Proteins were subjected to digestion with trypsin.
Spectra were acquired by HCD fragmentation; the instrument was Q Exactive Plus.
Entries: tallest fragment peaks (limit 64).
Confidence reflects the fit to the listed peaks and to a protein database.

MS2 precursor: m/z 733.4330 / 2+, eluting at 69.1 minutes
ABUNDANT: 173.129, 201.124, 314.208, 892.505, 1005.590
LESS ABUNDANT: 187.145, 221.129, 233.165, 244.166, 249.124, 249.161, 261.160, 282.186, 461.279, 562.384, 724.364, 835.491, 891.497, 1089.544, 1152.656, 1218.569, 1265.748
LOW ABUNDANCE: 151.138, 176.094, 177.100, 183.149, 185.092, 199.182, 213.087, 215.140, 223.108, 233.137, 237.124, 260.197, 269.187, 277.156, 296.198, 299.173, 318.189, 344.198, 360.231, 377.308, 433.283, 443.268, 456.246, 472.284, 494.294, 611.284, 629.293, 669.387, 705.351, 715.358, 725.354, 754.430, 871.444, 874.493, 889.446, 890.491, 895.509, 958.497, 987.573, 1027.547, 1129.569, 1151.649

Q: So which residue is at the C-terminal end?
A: K, that is, lysine.

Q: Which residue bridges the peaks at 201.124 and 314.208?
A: The gap comes to 113.084. The residue that fits is leucine or isoleucine (L/I), residue mass 113.084.

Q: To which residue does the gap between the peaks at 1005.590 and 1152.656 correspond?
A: Measured gap 147.066 versus residue mass 147.068: a match to phenylalanine (F).

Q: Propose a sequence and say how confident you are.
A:
  TVLFLGTGDGQLLK[+4.0251] (confidence 0.99)

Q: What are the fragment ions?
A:
b2	201.124
y9	892.505
a2	173.129
b3	314.208
y10	1005.590
internal-LF-CO	233.165
y11	1152.656
internal-LF	261.160
y8	835.491
y12	1265.748
y5	562.384
b11	1089.544
b4	461.279
y9-H2O	874.493
b3-H2O	296.198
y10-H2O	987.573
y1	151.138
a4	433.283
y3	377.308
b4-H2O	443.268
internal-GQL	299.173
y10-H2O²⁺	494.294
internal-VLF	360.231

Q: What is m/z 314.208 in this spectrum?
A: The m/z 314.208 peak is b3, meaning the first 3 residues (TVL), charge 1+.

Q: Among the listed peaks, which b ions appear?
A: b2, b3, b4 and b11.